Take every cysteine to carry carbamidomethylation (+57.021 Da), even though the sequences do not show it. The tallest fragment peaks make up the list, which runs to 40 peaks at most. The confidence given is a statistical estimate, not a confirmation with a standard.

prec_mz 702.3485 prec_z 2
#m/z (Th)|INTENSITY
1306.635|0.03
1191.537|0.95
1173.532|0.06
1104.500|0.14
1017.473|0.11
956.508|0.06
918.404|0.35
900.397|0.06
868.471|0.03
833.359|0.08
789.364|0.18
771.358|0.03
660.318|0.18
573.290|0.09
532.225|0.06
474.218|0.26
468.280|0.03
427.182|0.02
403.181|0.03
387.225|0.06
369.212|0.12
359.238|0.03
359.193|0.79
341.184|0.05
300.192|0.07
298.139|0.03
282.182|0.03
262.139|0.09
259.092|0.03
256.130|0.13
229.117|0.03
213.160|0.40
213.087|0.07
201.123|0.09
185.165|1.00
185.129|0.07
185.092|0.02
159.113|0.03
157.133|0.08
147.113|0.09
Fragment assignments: 147.113 y1, 262.139 y2, 359.193 y3, 474.218 y4, 573.290 y5, 660.318 y6, 789.364 y7, 918.404 y8, 1017.473 y9, 1104.500 y10, 1191.537 y11, 213.160 b2, 300.192 b3, 387.225 b4, 341.184 y3-H2O, 771.358 y7-H2O, 900.397 y8-H2O, 1173.532 y11-H2O, 282.182 b3-H2O, 369.212 b4-H2O, 468.280 b5-H2O, 185.165 a2, 185.092 int DP-CO, 201.123 int IS, 213.087 int DP, 229.117 int VE, 259.092 int EE, 403.181 int SSVE, 427.182 int VDPD
Sequence: VISSVEESVDPDK (99%)
PTMs: none
Elemental formula: C59H98N14O25
Cleavages seen: 11 of 12
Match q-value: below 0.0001

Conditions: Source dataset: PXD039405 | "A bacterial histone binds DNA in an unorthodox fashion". Sample details: organism: Bdellovibrio bacteriovorus; material: cells; extract: whole cell extract; method: Q Exactive, HCD, 120 min gradient. Digestion was done with trypsin. Which fragmentation method? HCD.